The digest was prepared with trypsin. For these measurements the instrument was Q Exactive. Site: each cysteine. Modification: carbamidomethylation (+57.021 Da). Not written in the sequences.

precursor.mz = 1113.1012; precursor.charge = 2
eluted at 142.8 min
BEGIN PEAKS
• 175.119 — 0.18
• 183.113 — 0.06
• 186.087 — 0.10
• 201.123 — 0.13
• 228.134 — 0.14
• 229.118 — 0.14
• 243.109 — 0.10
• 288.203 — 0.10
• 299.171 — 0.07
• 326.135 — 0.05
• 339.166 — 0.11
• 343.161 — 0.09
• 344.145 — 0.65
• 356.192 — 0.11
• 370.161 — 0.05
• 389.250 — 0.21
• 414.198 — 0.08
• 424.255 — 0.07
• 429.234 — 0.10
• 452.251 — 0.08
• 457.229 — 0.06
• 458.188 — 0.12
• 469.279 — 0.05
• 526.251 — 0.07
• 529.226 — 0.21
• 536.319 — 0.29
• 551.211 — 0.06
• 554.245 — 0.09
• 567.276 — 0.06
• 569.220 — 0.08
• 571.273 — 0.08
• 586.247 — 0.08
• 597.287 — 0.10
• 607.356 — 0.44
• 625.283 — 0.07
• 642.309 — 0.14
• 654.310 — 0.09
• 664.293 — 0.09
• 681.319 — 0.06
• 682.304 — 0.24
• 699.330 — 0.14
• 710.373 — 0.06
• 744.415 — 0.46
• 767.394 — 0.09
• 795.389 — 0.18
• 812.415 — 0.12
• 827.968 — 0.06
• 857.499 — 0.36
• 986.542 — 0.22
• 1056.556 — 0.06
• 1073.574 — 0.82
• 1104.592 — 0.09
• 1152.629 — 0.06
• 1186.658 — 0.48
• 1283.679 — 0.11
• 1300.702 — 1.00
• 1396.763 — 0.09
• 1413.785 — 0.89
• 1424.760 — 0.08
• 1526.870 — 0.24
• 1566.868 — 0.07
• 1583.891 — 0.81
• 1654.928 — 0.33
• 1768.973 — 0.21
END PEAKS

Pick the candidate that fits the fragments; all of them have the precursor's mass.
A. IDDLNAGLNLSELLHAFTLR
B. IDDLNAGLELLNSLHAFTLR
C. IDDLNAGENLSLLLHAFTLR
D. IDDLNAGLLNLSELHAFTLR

D = IDDLNAGLLNLSELHAFTLR. Totals of matched b and y ions: 22 for A, 21 for B, 19 for C and 26 for D.

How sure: 99%
Annotation: 175.12 = y1; 186.09 = int NA; 201.12 = a2; 228.13 = int LN; 229.12 = b2; 243.11 = int NAG; 288.20 = y2; 299.17 = int LNA; 326.14 = b3-H2O; 343.16 = int DLN; 344.15 = b3; 356.19 = int LNAG; 389.25 = y3; 414.20 = int DLNA; 429.23 = a4; 457.23 = b4; 458.19 = int DDLN; 536.32 = y4; 554.25 = b5-NH3; 571.27 = b5; 607.36 = y5; 625.28 = b6-NH3; 642.31 = b6; 681.32 = b7-H2O; 682.30 = b7-NH3; 699.33 = b7; 744.42 = y6; 795.39 = b8-NH3; 812.42 = b8; 827.97 = y15^2+; 857.50 = y7; 986.54 = y8; 1056.56 = y19^2+; 1073.57 = y9; 1104.59 = precursor-NH3^2+; 1152.63 = b11; 1186.66 = y10; 1283.68 = y11-NH3; 1300.70 = y11; 1396.76 = y12-NH3; 1413.79 = y12; 1526.87 = y13; 1566.87 = y14-NH3; 1583.89 = y14; 1654.93 = y15; 1768.97 = y16